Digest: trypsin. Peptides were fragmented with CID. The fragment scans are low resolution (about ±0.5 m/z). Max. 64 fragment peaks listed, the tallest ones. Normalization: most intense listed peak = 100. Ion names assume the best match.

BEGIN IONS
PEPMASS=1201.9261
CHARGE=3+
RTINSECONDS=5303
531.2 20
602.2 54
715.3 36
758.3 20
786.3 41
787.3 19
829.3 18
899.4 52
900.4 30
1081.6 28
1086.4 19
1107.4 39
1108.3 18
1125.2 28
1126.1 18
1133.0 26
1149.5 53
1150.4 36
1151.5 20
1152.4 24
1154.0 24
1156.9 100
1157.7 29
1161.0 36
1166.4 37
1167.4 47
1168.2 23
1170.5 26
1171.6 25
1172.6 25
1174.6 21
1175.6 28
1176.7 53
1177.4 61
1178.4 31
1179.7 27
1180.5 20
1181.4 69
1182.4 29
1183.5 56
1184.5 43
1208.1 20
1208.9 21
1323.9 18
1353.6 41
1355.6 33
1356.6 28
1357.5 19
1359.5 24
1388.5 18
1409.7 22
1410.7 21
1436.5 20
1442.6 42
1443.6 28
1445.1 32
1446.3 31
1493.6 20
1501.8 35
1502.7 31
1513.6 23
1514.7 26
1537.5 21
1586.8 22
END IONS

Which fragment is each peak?
y(5) (531.2) | y(6) (602.2) | y(7) (715.3) | b(7) (758.3) | y(8) (786.3) | y(8) iso1 (787.3) | b(8) (829.3) | y(9) (899.4) | y(9) iso1 (900.4) | b(20)²⁺ (1081.6) | b(10) (1086.4) | b(21)²⁺ (1125.2) | y(24)-H2O²⁺ (1170.5) | y(24)²⁺ (1179.7) | y(12) (1183.5) | y(12) iso1 (1184.5) | y(26)²⁺ (1323.9) | b(26)²⁺ (1353.6) | y(14) (1355.6) | y(14) iso1 (1356.6) | b(12) (1359.5) | y(27)²⁺ (1388.5) | b(27)²⁺ (1409.7) | b(28)-NH3²⁺ or b(28)-H2O²⁺ (1436.5) | y(15) (1442.6) | y(15) iso1 (1443.6) | b(28)²⁺ (1445.1) | b(29)²⁺ (1501.8) | y(16) (1513.6) | y(16) iso1 (1514.7) | b(30)²⁺ (1537.5) | b(31)²⁺ (1586.8)

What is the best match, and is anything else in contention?
SSRDQALAEQC[Carbamidomethyl]LSALTQC[Carbamidomethyl]AASGDGNILALAVDAAR 0.99

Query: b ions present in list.
b7, b8, b10, b12, b20, b21, b26, b27, b28, b29, b30 and b31.

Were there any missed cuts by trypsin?
1; cleavage was missed after R3.